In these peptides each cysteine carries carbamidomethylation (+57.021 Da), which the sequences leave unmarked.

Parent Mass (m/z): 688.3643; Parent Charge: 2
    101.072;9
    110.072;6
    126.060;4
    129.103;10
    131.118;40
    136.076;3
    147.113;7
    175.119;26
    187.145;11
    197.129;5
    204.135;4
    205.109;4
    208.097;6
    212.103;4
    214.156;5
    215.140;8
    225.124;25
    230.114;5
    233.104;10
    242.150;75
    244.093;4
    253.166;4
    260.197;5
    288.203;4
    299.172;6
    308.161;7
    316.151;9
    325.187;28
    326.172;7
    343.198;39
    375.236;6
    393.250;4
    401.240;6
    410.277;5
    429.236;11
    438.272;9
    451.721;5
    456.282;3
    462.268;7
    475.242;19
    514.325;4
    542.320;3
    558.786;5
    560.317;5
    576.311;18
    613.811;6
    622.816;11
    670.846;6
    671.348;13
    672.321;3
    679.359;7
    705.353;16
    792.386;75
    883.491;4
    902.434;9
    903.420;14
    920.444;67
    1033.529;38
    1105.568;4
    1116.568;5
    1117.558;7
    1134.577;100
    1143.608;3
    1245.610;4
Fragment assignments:
101.07  Q immonium
175.12  y1+
187.15  internal-TL-CO
197.13  internal-TL-H2O
212.10  internal-QT-H2O
214.16  a2+
215.14  internal-TL
225.12  b2-NH3+
230.11  internal-QT
242.15  b2+
244.09  internal-EN
288.20  y2+
325.19  b3-H2O+
326.17  b3-NH3+
343.20  b3+
375.24  y3+
438.27  b4-H2O+
451.72  y8-H2O++
456.28  b4+
462.27  y4+
558.79  y10-H2O++
576.31  y5+
622.82  y11-H2O++
679.36  precursor-H2O++
705.35  y6+
792.39  y7+
902.43  y8-H2O+
903.42  y8-NH3+
920.44  y8+
1033.53  y9+
1116.57  y10-H2O+
1117.56  y10-NH3+
1134.58  y10+
1245.61  y11-NH3+
Putative peptide: LQTLQSENSSLR
Conf.: secure, 99%
Modifications: none; Elemental formula: C56H98N18O22; Protein match: ARF GTPase-activating protein GIT2 (Git2, Q9JLQ2); Location: 414-425; Species: Mus musculus; Observed mass: 1374.714 Da; Stretches of unproven order: L1-Q2

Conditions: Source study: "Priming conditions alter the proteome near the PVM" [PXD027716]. The sample derives from Mus musculus. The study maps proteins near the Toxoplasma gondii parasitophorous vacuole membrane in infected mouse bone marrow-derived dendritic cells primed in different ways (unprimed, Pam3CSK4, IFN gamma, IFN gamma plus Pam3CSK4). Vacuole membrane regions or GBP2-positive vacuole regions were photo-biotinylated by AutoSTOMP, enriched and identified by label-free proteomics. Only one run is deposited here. Proteins were digested with trypsin. Mass spectrometer: Q Exactive HF. Fragmentation method: HCD.